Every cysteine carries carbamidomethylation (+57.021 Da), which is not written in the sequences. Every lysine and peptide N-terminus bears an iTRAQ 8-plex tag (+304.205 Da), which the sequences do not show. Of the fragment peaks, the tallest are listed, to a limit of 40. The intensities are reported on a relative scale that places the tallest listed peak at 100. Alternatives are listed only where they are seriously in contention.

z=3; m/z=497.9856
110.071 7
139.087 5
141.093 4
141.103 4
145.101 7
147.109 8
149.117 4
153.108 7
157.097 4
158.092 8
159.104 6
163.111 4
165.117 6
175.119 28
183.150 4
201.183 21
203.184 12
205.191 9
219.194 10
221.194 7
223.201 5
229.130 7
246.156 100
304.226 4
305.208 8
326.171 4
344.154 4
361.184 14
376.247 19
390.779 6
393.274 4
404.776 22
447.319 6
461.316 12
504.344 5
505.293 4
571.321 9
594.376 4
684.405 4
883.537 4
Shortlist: {"AKLPLDAR": 0.99}
Modifications: only the fixed ones
Share of listed intensity explained: 54%
Bonds covered: 6 of 7
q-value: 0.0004
Organism: Capra hircus
Stretches of unproven order: P4-L5
Assigned peaks:
175.119: y1
246.156: y2
361.184: y3
571.321: y5
684.405: y6
376.247: b1
404.776: b2(2+)
158.092: y1-NH3
229.130: y2-NH3
344.154: y3-NH3
326.171: internal PLD

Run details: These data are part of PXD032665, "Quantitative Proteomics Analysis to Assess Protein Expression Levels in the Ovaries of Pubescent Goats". The sample originates from Capra hircus. Experimental condition: strain: Anhui white goat; material: ovary; itraq mix: prepubertal and pubertal ovaries. Protein cleavage by trypsin. The experiment used Q Exactive HF as its mass spectrometer.